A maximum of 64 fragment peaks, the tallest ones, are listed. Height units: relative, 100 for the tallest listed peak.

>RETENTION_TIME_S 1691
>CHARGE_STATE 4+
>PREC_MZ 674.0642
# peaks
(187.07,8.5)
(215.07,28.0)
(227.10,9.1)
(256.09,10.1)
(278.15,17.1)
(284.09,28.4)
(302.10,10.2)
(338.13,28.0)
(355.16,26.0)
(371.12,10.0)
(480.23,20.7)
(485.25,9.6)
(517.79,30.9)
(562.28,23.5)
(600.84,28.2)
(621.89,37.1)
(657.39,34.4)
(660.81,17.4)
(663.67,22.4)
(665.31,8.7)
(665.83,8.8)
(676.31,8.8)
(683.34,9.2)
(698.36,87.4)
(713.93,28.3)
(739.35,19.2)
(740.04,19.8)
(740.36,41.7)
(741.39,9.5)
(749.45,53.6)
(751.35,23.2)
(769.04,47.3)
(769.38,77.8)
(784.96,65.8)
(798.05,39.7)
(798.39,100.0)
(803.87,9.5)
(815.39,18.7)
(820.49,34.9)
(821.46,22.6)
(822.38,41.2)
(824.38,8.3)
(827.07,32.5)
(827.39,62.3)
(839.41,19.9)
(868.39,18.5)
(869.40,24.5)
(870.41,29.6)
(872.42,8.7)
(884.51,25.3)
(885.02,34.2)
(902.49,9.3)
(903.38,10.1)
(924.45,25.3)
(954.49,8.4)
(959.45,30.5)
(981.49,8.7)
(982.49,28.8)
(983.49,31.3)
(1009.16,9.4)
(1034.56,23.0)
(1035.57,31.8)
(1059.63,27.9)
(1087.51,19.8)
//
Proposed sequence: [+27.9949]-DASSSGDRVLAENYLQHAEHYFR
Probability: 65%
Close rivals: DAS[+27.9949]SSGDRVLAENYLQHAEHYFR, 5%
These differ only in where the modification sits.
Neutral mass: 2692.228 Da
What each peak is, taking the likeliest candidate: 187.07 is a2; 215.07 is b2; 284.09 is b3-H2O; 302.10 is b3; 371.12 is b4-H2O; 480.23 is y7²⁺; 485.25 is y3; 739.35 is y11²⁺; 740.04 is y18³⁺; 751.35 is y5; 769.04 is y19³⁺; 769.38 is y19³⁺ iso1; 798.05 is y20³⁺; 798.39 is y20³⁺ iso1; 803.87 is b15²⁺; 822.38 is y6; 827.07 is y21³⁺; 839.41 is y13²⁺; 903.38 is b9; 959.45 is y7; 1087.51 is b11

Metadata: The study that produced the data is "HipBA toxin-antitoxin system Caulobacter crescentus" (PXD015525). Sample from Caulobacter vibrioides NA1000. The protease here was trypsin. Acquisition: HCD on Q Exactive.